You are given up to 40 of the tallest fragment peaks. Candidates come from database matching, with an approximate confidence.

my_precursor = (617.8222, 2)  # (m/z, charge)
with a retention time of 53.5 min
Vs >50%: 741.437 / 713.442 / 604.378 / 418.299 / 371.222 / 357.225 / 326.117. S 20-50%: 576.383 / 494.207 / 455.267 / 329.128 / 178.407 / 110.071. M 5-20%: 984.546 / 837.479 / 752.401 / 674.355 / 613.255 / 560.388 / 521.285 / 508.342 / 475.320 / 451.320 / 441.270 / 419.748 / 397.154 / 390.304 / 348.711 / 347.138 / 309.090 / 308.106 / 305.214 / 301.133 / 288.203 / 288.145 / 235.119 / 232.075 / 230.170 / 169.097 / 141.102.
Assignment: [+304.2071]-LWHPAC[+57.0215]F
How sure: 0.98
Other contenders: nothing close
Modified residues: a TMTpro tag on the N-terminus and carbamidomethylation on C6
Elemental formula: C53[13C]7H84N12[15N]2O12S
Calculated monoisotopic mass: 1233.6289 Da
Precursor mass error: +0.7 ppm
Matched intensity: 61%
Cleavages seen: 5 of 6
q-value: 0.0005
Protein's organism: Homo sapiens
Specificity: one end was not made by the enzyme
Order not shown by the fragments: C6-F7
Explained peaks: 326.117 y2+; 397.154 y3+; 494.207 y4+; 418.299 b1+; 604.378 b2+; 741.437 b3+; 419.748 b4++; 455.267 b5++; 308.106 y2-H2O+; 390.304 a1+; 576.383 a2+; 713.442 a3+; 141.102 PA-CO internal; 169.097 PA internal; 232.075 AC[+57.0215] internal; 235.119 HP internal; 329.128 PAC[+57.0215] internal; 110.071 immonium H; 305.214 tag ion

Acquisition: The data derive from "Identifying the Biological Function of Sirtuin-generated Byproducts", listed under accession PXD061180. The specimen is from Homo sapiens. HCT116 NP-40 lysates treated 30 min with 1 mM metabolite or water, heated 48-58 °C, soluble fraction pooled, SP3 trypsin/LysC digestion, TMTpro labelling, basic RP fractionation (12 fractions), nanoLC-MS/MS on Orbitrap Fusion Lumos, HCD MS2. Recorded for this sample: strain: HCT116; material: cell lysate; extract: soluble fraction after 48-58 °C heat gradient; multiplexed treatments: water control, O-acetyl-ADP-ribose, ADP-ribose, nicotinamide, NAD, AMP (1 mM each). For digestion, trypsin was used. The mass spectrometer used was Orbitrap Fusion Lumos, with HCD as the fragmentation method.